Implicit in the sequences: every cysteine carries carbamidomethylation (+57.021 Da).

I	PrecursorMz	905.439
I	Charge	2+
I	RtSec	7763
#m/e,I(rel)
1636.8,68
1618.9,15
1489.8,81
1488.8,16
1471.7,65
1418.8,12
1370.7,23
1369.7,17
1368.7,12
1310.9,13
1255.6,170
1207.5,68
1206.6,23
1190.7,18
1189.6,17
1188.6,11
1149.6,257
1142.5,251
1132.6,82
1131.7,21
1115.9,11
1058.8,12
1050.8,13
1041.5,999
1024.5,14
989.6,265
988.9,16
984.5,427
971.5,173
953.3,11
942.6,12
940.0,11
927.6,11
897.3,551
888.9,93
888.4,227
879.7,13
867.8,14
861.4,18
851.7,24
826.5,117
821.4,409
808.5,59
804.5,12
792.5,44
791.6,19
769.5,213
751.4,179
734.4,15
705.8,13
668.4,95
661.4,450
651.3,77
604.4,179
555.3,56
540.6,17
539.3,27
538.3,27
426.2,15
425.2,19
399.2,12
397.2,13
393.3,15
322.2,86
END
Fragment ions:
y2: 322.2
y3: 393.3
b5-NH3: 538.3
b5: 555.3
y5: 604.4
b6-NH3: 651.3
y6: 661.4
b6: 668.4
b7-H2O: 751.4
b7: 769.5
b8-H2O: 808.5
y7: 821.4
b8: 826.5
b9-H2O: 971.5
y8: 984.5
b9: 989.6
y9: 1041.5
b10-H2O: 1131.7
b10-NH3: 1132.6
y10: 1142.5
b10: 1149.6
b11: 1206.6
y11: 1255.6
b14-NH3: 1471.7
b14: 1488.8
Call: QVDVLLTGYCGPNAFR, 99%
Mods: only the fixed ones | Elemental formula: C80H124N22O24S | Theoretical neutral mass: 1808.8880 Da | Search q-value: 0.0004 | Protein: Dinitrogenase iron-molybdenum cofactor biosynthesis protein (dsmv_1350, S7V9F9) | Residues: 63-78 | Residues the ladder does not order: Q1-L5, P12-N13, F15-R16

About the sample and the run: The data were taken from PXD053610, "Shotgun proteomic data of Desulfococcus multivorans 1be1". Sample source (organism): Desulfococcus multivorans DSM 2059. Sample conditions: strain: 1be1 (DSM 2059); material: cells; extract: whole-cell lysate, tryptic digest (soluble proteins, shotgun). Digestion: trypsin. Instrument used: Bruker Daltonics amaZon series. Low-resolution MS/MS; allow 0.5 m/z on fragment masses.